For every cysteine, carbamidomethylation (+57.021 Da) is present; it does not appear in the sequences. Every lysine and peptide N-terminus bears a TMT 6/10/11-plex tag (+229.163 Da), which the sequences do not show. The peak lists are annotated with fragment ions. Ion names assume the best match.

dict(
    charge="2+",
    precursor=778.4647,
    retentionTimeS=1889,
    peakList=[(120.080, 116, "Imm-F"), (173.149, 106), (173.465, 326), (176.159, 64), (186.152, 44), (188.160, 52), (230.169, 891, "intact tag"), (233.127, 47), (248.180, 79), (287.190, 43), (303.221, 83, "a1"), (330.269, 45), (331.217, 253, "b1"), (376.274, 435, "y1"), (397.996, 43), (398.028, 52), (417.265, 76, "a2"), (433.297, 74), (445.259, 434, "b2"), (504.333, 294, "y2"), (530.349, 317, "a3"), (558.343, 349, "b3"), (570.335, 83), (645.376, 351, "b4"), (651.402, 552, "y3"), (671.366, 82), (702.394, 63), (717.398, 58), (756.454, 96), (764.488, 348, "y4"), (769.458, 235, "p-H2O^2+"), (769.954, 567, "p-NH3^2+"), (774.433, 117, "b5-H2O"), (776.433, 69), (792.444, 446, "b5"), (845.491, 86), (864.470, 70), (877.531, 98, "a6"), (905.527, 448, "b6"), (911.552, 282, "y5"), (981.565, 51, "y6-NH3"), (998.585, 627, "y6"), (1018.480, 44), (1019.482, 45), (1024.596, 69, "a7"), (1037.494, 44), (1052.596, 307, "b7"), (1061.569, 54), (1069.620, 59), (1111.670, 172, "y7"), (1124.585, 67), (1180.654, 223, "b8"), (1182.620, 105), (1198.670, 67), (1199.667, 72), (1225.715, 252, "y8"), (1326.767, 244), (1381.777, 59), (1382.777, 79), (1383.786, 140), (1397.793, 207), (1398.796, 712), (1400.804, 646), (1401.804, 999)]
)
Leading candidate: TNISFLFQK
Reliability: 0.99
Modifications: only the fixed ones; Theoretical neutral mass: 1554.9176 Da; Cleavages seen: 8 of 8; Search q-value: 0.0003; From protein: Cation-transporting ATPase-like protein (CTHT_0032200, G0S4Z4); Location: 125-133; Organism: Chaetomium thermophilum; Neutral mass: 1554.915 Da
Likely also present: TNVSACSSIGPYFFPQIGR [z=3] - 570.34: y5 | 702.39: b5 | 717.40: y6 | 864.47: y7 | 1124.59: y9

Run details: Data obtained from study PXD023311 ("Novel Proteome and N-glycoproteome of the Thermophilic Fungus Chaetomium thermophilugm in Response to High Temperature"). The sample derives from Thermochaetoides thermophila. Sample conditions: strain: CGMCC 3.17990; material: mycelium; medium: CCM medium; time: 3 days growth; temperature: 30, 50 and 55 °C mixed in one TMT set; fraction: 17. The protease here was trypsin. Instrument used: Q Exactive Plus. Fragmentation used: HCD.